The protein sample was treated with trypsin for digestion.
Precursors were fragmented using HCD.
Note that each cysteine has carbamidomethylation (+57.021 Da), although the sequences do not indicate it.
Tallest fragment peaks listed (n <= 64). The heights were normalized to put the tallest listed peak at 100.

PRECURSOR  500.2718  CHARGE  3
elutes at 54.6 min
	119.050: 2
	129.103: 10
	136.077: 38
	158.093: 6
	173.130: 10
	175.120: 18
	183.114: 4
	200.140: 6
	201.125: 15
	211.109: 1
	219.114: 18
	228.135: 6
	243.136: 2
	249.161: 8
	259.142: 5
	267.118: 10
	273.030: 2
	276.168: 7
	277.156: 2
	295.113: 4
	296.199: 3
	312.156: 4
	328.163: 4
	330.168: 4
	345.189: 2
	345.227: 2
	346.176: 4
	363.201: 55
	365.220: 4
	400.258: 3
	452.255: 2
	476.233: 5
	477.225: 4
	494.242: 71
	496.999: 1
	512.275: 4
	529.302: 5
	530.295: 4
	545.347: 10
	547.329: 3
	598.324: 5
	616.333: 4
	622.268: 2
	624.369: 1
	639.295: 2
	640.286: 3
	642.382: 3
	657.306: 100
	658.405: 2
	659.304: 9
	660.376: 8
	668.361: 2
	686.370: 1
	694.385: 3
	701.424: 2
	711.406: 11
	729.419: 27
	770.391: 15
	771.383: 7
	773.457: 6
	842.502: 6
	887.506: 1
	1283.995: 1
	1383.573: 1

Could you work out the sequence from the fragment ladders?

The precursor appears at m/z 500.2718 with charge 3+; its neutral mass is 1497.794 Da.

y series, read from the C-terminus, beginning at water plus a proton (19.018):
y1 175.120: +156.102 = R
y2 276.168: +101.048 = T
y3 363.201: +87.033 = S
y4 494.242: +131.041 = M
y5 657.306: +163.064 = Y
y6 770.391: +113.085 = L/I
Gap from the last y ion to MH+: 728.41 = residues not identified by this step

b-ion series, N-terminus onward, starting at 1.007 (a proton):
b2 200.140: +199.133 = possibly A + K (order not shown)
b4 400.258: +200.118 = possibly L/I + S, or T + V (order not shown)
b5 529.302: +129.044 = E
b6 616.333: +87.031 = S
b7 729.419: +113.086 = L/I
b8 842.502: +113.083 = L/I

Reading, N- to C-terminus: <199.133><200.118>ESLLYMSTR (unresolved stretches are given as masses). Any L could be I.

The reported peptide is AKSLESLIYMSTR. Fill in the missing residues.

The gap of 199.133 is AK, calculated 199.132.
The gap of 200.118 is SL, calculated 200.116.
The whole peptide comes to 1497.786 Da, against 1497.794 measured.

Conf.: high, 98%
Explained peaks: imm. Y = 136.077, y1-NH3 = 158.093, internal-SL-CO = 173.130, y1 = 175.120, b2-NH3 = 183.114, b2 = 200.140, internal-SL = 201.125, internal-LE = 243.136, internal-IY-CO = 249.161, y2-NH3 = 259.142, internal-YM-CO = 267.118, y2 = 276.168, internal-IY = 277.156, internal-YM = 295.113, internal-SLE-H2O = 312.156, internal-SLE = 330.168, y3-H2O = 345.189, y3-NH3 = 346.176, y3 = 363.201, b4 = 400.258, y4-H2O = 476.233, y4 = 494.242, b5-NH3 = 512.275, b5 = 529.302, b6-H2O = 598.324, b6 = 616.333, y5-H2O = 639.295, y5 = 657.306, a7 = 701.424, b7-H2O = 711.406, b7 = 729.419, y6 = 770.391, b8 = 842.502